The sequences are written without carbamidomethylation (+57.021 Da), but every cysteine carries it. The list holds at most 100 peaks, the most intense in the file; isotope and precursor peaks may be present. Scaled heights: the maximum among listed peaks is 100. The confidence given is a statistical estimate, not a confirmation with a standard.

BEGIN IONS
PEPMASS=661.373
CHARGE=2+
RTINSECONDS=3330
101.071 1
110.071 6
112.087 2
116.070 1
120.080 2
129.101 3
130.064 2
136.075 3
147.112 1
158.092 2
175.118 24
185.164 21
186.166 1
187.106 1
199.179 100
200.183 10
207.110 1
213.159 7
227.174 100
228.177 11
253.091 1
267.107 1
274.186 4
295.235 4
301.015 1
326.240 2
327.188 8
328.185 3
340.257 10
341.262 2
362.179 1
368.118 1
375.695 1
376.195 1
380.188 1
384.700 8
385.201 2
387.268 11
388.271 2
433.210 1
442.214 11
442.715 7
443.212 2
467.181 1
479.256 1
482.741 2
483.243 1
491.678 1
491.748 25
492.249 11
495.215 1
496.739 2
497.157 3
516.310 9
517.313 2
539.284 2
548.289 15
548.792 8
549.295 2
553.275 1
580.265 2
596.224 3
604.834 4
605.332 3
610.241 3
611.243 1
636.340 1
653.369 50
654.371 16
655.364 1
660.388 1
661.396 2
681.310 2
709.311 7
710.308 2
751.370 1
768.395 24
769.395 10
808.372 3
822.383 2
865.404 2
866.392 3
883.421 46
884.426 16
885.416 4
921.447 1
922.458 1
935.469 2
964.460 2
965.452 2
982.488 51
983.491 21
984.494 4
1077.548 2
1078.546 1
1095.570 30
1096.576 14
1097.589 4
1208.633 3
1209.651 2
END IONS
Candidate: LLIVDDHELVR, 99%
Modified residues: none; Molecular formula: C59H100N16O18; Theoretical neutral mass: 1320.7402 Da; Backbone bonds with an ion: 10 of 10; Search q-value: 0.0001; Protein's organism: Nitrospira moscoviensis; Observed mass: 1320.731 Da
Annotation:
175.118	y1
274.186	y2
387.268	y3
516.310	y4
653.369	y5
327.188	y5++
768.395	y6
384.700	y6++
883.421	y7
442.214	y7++
982.488	y8
491.748	y8++
1095.570	y9
548.289	y9++
604.834	y10++
227.174	b2
340.257	b3
935.469	b8
158.092	y1-NH3
636.340	y5-NH3
751.370	y6-NH3
375.695	y6-H2O++
865.404	y7-H2O
866.392	y7-NH3
433.210	y7-H2O++
482.741	y8-H2O++
539.284	y9-H2O++
199.179	a2
185.164	internal IV-CO
213.159	internal IV
253.091	internal DH
267.107	internal HE
326.240	internal LIV
328.185	internal IVD
362.179	internal HEL-H2O
368.118	internal DDH
380.188	internal HEL
443.212	internal IVDD
479.256	internal HELV
495.215	internal DHEL
497.157	internal DDHE
110.071	immonium H
112.087	immonium R-NH3
186.166	internal IV-CO 13C
200.183	a2 13C
228.177	b2 13C
341.262	b3 13C
385.201	y6++ 13C
388.271	y3 13C
442.715	y7++ 13C
483.243	y8-H2O++ 13C
492.249	y8++ 13C
517.313	y4 13C
548.792	y9++ 13C
549.295	y9++ 13C2
605.332	y10++ 13C
654.371	y5 13C
769.395	y6 13C
884.426	y7 13C
983.491	y8 13C
984.494	y8 13C2
1096.576	y9 13C
1097.589	y9 13C2

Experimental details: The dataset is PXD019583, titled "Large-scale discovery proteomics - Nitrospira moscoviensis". The biological material was derived from Nitrospira moscoviensis. Conditions of this sample: run type: fraction series; strain: M-1; genome: NZ_CP011801.1; material: cells; medium: NOB mineral salts medium with nitrite; setting: membrane bioreactor, steady state; extract: soluble protein fraction, high pH reversed-phase fractionated; fraction: high pH fraction 4. The peptides come from proteins digested with trypsin. The instrument was Q Exactive.